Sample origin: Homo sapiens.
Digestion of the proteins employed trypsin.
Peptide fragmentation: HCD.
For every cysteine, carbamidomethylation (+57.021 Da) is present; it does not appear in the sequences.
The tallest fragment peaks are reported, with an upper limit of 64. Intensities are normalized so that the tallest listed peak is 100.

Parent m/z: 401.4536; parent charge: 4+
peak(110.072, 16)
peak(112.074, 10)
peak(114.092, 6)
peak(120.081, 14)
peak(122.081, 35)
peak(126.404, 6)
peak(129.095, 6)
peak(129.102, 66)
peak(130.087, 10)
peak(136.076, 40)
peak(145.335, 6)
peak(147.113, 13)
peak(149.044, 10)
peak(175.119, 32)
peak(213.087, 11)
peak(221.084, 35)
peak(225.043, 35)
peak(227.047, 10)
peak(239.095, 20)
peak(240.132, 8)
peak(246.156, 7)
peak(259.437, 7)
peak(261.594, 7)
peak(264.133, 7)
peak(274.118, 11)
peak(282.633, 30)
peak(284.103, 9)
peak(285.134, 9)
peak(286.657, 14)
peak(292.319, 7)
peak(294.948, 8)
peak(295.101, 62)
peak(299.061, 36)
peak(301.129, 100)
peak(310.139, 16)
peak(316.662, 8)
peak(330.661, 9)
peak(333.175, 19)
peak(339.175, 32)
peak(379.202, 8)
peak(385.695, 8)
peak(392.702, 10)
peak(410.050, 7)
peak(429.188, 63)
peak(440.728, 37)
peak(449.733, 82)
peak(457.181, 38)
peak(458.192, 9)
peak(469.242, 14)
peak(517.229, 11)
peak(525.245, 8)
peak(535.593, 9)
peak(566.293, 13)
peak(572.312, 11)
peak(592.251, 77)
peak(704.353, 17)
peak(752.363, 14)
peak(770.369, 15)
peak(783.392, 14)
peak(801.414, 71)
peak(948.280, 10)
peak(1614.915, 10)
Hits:
1) YHQYIPPDQKGEK | 0.99
Modified residues: none
Intensity explained: 53%
Source protein: Myocardin-related transcription factor B (MRTFB, Q9ULH7)
Order not shown by the fragments: Y1-H2, D8-K10, G11-E12
Labelled peaks: 147.11 (y(1)) | 333.18 (y(3)) | 704.35 (y(6)) | 801.41 (y(7)) | 449.73 (y(8)(2+)) | 301.13 (b(2)) | 429.19 (b(3)) | 592.25 (b(4)) | 129.10 (y(1)-H2O) | 130.09 (y(1)-NH3) | 572.31 (y(5)-NH3) | 286.66 (y(5)-NH3(2+)) | 783.39 (y(7)-H2O) | 392.70 (y(7)-NH3(2+)) | 440.73 (y(8)-H2O(2+)) | 213.09 (internal PD) | 310.14 (internal PPD) | 469.24 (internal PDQK) | 566.29 (internal PPDQK) | 110.07 (immonium H) | 136.08 (immonium Y)